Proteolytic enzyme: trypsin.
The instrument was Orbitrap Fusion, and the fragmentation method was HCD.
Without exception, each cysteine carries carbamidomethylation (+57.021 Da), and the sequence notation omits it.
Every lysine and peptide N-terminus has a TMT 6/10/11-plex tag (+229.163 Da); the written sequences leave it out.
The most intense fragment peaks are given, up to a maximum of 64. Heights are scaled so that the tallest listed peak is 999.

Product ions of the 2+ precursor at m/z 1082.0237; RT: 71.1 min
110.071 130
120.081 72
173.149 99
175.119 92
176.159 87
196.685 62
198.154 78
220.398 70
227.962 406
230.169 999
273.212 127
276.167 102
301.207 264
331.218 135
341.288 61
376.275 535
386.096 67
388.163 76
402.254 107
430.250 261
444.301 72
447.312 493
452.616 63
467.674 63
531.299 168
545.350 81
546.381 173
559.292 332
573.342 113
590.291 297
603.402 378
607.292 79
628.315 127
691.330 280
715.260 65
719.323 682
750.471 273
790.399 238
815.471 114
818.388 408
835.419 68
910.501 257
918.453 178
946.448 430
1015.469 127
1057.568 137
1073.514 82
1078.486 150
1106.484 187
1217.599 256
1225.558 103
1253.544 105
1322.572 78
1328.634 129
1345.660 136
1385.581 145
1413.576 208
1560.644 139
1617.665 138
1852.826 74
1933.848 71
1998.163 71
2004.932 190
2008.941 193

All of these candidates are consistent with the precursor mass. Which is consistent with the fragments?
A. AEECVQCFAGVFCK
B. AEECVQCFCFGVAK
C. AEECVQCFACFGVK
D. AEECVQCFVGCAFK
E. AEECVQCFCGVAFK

B = AEECVQCFCFGVAK.

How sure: 99%
Peak labels: 120.081 imm(F), 230.169 intact tag, 273.212 a1, 301.207 b1, 376.275 y1, 388.163 internal-CVQ, 402.254 a2, 430.250 b2, 447.312 y2, 531.299 a3, 546.381 y3, 559.292 b3, 603.402 y4, 691.330 a4, 719.323 b4, 750.471 y5, 790.399 a5, 818.388 b5, 910.501 y6, 918.453 a6, 946.448 b6, 1057.568 y7, 1073.514 precursor-17^2, 1078.486 a7, 1106.484 b7, 1217.599 y8, 1225.558 a8, 1253.544 b8, 1328.634 y9-17, 1345.660 y9, 1385.581 a9, 1413.576 b9, 1560.644 b10, 1617.665 b11